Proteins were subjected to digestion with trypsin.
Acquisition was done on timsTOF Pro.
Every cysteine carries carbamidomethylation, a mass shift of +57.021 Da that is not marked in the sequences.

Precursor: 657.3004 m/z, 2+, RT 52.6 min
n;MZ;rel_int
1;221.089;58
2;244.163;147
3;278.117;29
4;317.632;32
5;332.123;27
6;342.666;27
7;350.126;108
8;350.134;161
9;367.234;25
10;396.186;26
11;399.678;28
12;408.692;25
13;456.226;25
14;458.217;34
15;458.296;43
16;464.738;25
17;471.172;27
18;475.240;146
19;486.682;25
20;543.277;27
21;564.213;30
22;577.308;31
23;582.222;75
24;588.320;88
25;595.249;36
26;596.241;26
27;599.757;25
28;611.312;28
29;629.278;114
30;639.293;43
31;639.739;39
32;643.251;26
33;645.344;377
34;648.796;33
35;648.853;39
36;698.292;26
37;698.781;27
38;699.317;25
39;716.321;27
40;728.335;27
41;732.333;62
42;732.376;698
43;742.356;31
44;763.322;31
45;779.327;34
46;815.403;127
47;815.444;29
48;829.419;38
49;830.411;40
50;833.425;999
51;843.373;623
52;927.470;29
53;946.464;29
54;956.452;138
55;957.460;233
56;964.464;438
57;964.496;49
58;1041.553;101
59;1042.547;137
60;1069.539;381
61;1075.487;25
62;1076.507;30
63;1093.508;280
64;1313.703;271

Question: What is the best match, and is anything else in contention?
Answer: GYEMTSGINWR, 99%

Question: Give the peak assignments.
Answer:
ion	m/z
b2	221.089
b3-H2O	332.123
b3	350.134
y3-NH3	458.217
y3	475.240
b5-H2O	564.213
b5	582.222
y4	588.320
y5	645.344
y6	732.376
y7	833.425
y8	964.464
y9-H2O	1075.487
y9	1093.508
Probably co-isolated: GRDWNVDLIPK, 2+, precursor 656.86. Ions: y2 244.163, b5 629.278, b7 843.373, b8 956.452, b9 1069.539